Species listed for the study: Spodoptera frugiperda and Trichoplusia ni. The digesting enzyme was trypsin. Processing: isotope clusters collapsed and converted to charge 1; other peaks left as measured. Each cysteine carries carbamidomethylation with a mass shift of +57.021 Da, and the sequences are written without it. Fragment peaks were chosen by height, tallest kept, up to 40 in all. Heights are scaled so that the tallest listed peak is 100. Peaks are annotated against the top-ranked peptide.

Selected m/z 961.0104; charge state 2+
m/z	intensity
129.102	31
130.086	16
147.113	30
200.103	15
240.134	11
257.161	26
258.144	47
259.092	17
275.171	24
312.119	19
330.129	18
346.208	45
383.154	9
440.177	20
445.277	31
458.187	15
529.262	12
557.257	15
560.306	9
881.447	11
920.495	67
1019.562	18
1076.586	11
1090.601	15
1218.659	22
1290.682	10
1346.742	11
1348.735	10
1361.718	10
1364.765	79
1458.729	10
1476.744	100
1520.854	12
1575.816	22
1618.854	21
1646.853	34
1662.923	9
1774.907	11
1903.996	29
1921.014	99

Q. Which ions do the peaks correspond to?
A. 147.113 (y1+); 275.171 (y2+); 346.208 (y3+); 445.277 (y4+); 560.306 (y5+); 1364.765 (y13+); 1520.854 (y15+); 1662.923 (y17+); 259.092 (b2+); 330.129 (b3+); 458.187 (b5+); 557.257 (b6+); 881.447 (b9+); 1290.682 (b13+); 1361.718 (b14+); 1476.744 (b15+); 1575.816 (b16+); 1646.853 (b17+); 1774.907 (b18+); 129.102 (y1-H2O+); 130.086 (y1-NH3+); 257.161 (y2-H2O+); 258.144 (y2-NH3+); 1346.742 (y13-H2O+); 312.119 (b3-H2O+); 383.154 (b4-H2O+); 440.177 (b5-H2O+); 1458.729 (b15-H2O+); 529.262 (a6+); 1618.854 (a17+); 1921.014 (p+); 200.103 (int QA)

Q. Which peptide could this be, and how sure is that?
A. EEAAGVPARPQALADVAQK
Assignment confidence: secure, 99%

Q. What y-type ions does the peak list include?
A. y1, y2, y3, y4, y5, y13, y15 and y17.

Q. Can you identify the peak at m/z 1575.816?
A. The m/z 1575.816 peak is b16+, meaning the first 16 residues (EEAAGVPARPQALADV), charge 1+.

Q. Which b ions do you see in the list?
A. b2, b3, b5, b6, b9, b13, b14, b15, b16, b17 and b18.

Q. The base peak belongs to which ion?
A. You are looking at b15+ at m/z 1476.744, which corresponds to the first 15 residues (EEAAGVPARPQALAD), charge 1+.